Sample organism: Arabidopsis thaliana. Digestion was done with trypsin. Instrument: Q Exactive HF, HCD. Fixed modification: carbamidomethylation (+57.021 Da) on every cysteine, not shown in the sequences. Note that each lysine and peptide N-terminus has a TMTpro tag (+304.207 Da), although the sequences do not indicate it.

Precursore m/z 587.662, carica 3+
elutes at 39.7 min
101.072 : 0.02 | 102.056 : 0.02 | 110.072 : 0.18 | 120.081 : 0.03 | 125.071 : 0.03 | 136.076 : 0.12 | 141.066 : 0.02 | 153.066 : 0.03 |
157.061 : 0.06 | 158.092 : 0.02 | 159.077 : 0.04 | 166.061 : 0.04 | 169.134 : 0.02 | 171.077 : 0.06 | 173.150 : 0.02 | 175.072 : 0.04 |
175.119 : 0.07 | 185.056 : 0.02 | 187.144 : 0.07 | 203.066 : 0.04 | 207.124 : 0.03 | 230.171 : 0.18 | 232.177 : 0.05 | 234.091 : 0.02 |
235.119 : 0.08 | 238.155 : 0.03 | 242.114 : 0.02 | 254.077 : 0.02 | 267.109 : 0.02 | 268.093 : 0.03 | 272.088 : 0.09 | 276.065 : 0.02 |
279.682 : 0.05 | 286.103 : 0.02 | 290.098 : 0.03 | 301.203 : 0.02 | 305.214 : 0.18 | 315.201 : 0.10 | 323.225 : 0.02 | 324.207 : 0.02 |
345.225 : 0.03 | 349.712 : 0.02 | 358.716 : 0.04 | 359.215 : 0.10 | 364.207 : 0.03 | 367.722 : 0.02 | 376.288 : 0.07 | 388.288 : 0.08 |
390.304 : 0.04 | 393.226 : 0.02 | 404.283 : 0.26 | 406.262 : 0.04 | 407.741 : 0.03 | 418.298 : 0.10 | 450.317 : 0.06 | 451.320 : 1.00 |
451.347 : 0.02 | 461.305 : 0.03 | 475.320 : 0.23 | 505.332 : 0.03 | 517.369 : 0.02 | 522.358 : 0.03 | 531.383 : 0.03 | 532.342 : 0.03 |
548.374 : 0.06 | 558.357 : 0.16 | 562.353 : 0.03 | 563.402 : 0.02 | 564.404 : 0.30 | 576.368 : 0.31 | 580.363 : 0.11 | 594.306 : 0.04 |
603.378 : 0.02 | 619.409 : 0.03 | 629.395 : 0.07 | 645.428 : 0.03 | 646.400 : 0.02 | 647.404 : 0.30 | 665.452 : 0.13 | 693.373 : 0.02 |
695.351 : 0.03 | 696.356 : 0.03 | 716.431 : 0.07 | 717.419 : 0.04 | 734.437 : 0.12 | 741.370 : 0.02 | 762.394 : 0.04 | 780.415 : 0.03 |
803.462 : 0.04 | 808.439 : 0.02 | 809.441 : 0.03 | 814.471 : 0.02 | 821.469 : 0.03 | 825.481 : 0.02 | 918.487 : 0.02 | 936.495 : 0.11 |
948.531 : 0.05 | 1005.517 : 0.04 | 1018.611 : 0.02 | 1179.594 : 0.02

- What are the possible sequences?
  VATASSDCTIK
Match probability: 0.99

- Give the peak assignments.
  int. AS-H2O	141.066
int. SS-H2O	157.061
int. AS	159.077
int. SS	175.072
int. SD-H2O	185.056
int. SD	203.066
int. SSD-H2O	272.088
int. DC	276.065
int. SSD	290.098
intact tag	305.214
a1	376.288
b1	404.283
y1	451.320
b2	475.320
a3	548.374
b3-H2O	558.357
y2	564.404
b3	576.368
a4	619.409
b4-H2O	629.395
b4	647.404
y3	665.452
b5-H2O	716.431
b5	734.437
b6-H2O	803.462
b6	821.469
y4	825.481
b7-H2O	918.487
b7	936.495

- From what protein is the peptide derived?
  Protein transport protein SEC13 homolog A (SEC13A, Q9SRI1), residues 26 to 36.

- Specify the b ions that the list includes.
  b1, b2, b3, b4, b5, b6 and b7.

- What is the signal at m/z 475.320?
  The peak at m/z 475.320 belongs to b2, i.e. the first 2 residues (VA), charge 1+.

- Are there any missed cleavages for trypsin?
  Missed sites: 0.